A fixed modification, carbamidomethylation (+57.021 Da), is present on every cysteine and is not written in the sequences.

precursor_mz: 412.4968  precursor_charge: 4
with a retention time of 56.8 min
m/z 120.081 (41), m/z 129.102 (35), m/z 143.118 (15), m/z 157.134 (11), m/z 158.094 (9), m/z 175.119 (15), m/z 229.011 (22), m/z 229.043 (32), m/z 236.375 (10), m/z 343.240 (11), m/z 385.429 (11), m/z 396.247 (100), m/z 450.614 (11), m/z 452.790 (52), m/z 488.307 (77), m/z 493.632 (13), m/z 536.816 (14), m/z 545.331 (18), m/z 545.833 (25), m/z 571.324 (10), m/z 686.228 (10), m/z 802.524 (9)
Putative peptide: KITQSNAILRYIAR
P(correct): 0.90
Close rivals: none in contention
Chemical formula: C73H127N23O20 | Matched intensity: 52% | Bonds covered: 5 of 13 | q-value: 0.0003 | Order not fixed by the main ion series: K1-S5, L9-A13
Labelled peaks: y6++ (396.247); y8++ (488.307); y7++ (452.790); y9++ (545.331); y1 (175.119); y9-NH3++ (536.816); y1-NH3 (158.094)

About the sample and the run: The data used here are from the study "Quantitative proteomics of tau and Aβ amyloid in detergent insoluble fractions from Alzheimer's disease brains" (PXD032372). The biological material was derived from Homo sapiens. Sample conditions: material: frontal cortex; clinical group: Alzheimer's disease. The enzyme used for digestion was Lys-N. MS instrument: Orbitrap Eclipse | fragmentation: HCD.